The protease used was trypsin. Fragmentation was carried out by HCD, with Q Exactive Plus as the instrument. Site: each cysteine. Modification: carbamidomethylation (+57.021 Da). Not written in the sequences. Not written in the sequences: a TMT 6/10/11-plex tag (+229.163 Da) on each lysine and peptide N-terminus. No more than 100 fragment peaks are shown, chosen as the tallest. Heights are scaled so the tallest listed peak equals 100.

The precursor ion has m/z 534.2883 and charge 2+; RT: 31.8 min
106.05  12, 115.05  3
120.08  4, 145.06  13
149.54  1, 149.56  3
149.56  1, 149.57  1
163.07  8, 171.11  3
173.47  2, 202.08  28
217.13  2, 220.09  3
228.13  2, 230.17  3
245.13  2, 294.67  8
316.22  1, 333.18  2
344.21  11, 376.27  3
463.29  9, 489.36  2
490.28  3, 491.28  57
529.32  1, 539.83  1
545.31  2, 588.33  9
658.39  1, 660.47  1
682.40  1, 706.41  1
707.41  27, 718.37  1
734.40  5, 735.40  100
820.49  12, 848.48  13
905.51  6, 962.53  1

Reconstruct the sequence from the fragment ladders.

Neutral mass 1066.562 Da (precursor m/z 534.2883, 2+).

Here is the y series, read from the C-terminus and starting from water plus a proton (19.018):
y1 106.05: +87.03 = S
y2 163.07: +57.02 = G
y3 220.09: +57.02 = G
y4 333.18: +113.09 = L/I
How far from the last y ion to MH+? 734.39 = residues left unassigned

The b ions, taken from the N-terminus, build up from a proton (1.007):
b1 344.21: +343.20 = N with the terminal +229.16
b2 491.28: +147.07 = F
b3 588.33: +97.05 = P
b4 735.40: +147.07 = F
b5 848.48: +113.08 = L/I
b6 905.51: +57.03 = G
b7 962.53: +57.02 = G
Going from the last b ion to the whole peptide (MH+ minus water): 87.03 = S

The matching peptide is NFPFIGGS; 1066.565 Da is its calculated mass. The steps do not tell L from I, so the letters chosen there are not shown by the ladders.

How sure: high, 99%
What each peak is: 735.40 (b4); 491.28 (b2); 202.08 (y3-H2O); 707.41 (a4); 145.06 (y2-H2O); 848.48 (b5); 820.49 (a5); 106.05 (y1); 344.21 (b1); 463.29 (a2); 588.33 (b3); 163.07 (y2); 905.51 (b6); 120.08 (immonium F); 220.09 (y3); 171.11 (internal IG); 230.17 (whole tag); 115.05 (internal GG); 228.13 (internal IGG); 333.18 (y4); 217.13 (internal FP-CO); 245.13 (internal FP); 718.37 (b4-NH3); 962.53 (b7); 316.22 (a1)